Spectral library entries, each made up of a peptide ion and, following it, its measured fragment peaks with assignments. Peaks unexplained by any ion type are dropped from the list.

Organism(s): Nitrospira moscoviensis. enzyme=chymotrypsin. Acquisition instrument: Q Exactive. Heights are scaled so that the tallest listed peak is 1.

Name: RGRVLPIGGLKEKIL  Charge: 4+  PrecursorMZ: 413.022
132.102|1.00(y1) 245.186|0.17(y2) 291.696|0.75(b5++) 453.786|0.92(b9++) 468.968|0.28(b13+++) 510.332|0.17(b10++) 574.379|0.56(b11++) 630.414|0.23(y5)
638.900|0.35(b12++)
Confidence: 0.99

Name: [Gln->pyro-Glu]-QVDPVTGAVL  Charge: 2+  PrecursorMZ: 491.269
70.066|0.38(P immonium) 72.082|0.87(V immonium) 84.045|0.03(a1) 86.097|1.00(L/I immonium) 88.040|0.10(D immonium) 132.102|0.89(y1) 159.077|0.04(int TG) 169.134|0.40(int PV-CO)
183.113|0.37(a2) 197.129|0.09(int PV) 201.124|0.02(int VT) 211.108|0.15(b2) 228.135|0.03(int GAV) 230.114|0.20(int TGA) 231.170|0.12(y2) 280.166|0.11(int PVT-H2O)
298.177|0.14(int PVT) 326.136|0.05(b3) 329.182|0.07(int VTGA) 355.198|0.05(int PVTG) 395.195|0.05(a4) 423.188|0.22(b4) 426.237|0.12(int PVTGA) 494.262|0.21(a5)
522.257|0.17(b5) 525.304|0.03(int PVTGAV) 605.294|0.06(b6-H2O) 623.306|0.04(b6) 662.316|0.09(b7-H2O)
Confidence: 0.99

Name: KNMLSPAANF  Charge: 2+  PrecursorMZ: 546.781
84.082|0.36(K-NH3 immonium) 86.097|0.17(L/I immonium) 87.056|0.26(N immonium) 120.081|1.00(F immonium) 141.102|0.06(int PA-CO) 166.087|0.42(y1) 169.097|0.14(int PA) 185.092|0.04(int SP)
186.087|0.14(int AN) 226.119|0.04(b2-NH3) 240.134|0.15(int PAA) 243.146|0.05(b2) 256.130|0.08(int SPA) 263.103|0.20(y2-NH3) 280.130|0.16(y2) 327.168|0.08(int SPAA)
354.178|0.08(int PAAN) 359.175|0.05(int NML) 487.270|0.07(b4) 502.231|0.05(y5-NH3) 519.257|0.06(y5) 556.292|0.15(b5-H2O) 574.303|0.19(b5) 742.393|0.17(b7)
813.429|0.09(b8)
Confidence: 0.99